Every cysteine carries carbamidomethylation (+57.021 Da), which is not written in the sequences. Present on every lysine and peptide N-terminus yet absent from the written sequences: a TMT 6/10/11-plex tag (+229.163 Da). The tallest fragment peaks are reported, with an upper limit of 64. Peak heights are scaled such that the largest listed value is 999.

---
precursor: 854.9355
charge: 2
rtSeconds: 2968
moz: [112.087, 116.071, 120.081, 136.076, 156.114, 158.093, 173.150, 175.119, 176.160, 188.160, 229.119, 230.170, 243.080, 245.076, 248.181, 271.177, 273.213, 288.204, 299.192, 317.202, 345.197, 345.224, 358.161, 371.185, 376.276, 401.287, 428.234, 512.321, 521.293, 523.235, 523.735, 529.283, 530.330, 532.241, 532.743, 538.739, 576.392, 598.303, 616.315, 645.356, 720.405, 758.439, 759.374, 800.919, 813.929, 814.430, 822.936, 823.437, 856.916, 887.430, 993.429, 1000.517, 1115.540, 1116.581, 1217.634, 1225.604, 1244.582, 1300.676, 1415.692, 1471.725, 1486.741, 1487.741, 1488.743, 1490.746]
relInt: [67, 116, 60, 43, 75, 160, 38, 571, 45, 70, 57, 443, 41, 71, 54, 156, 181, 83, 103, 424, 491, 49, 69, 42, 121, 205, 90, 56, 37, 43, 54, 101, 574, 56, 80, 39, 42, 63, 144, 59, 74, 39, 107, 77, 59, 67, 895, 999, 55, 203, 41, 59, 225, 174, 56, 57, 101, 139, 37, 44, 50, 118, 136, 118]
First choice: DM[Oxidation]TSE[Methyl]QLDEILR (85%)
Elemental formula: C68[13C]4H122N17[15N]O27S | Monoisotopic mass: 1707.8552 Da | Error: +0.7 ppm | Share of listed intensity explained: 73% | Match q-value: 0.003 | Protein match: Sodium/potassium-transporting ATPase subunit alpha-2 (Atp1a2, Q6PIE5) | Protein's organism: Mus musculus | Precursor neutral mass: 1707.856 Da | Order not fixed by the main ion series: S4-Q6
Fragment matches:
  823.437 prec-CH4SO++ M+1
  822.936 prec-CH4SO++
  530.330 y4+
  175.119 y1+
  345.197 b1+
  230.170 tag ion
  317.202 a1+
  1115.540 b8-CH4SO+
  401.287 y3+
  887.430 b6-CH4SO+
  1116.581 y9+
  158.093 y1-NH3+
  271.177 y2-NH3+
  616.315 b4-CH4SO+
  1300.676 y11-CH4SO+
  759.374 b5-CH4SO+
  529.283 b3-CH4SO+
  1244.582 b9-CH4SO+
  428.234 b2-CH4SO+
  288.204 y2+
  358.161 internal LDE
  112.087 R-NH3 immonium
  1000.517 b7-CH4SO+
  645.356 y5+
  512.321 y4-H2O+
  1217.634 y10+
  758.439 y6+

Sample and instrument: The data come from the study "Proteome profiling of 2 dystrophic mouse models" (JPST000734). Sample species: Mus musculus. Sample conditions: strain: C57BL/6 background; material: tibialis anterior muscle; health: mixed: healthy and Duchenne muscular dystrophy models; time: 80 weeks of age; multiplexed genotypes: wild type, mdx, mdx52 (3 mice each); fraction: IEF fraction 12. The proteins underwent trypsin digestion. Measured on Q Exactive (HCD).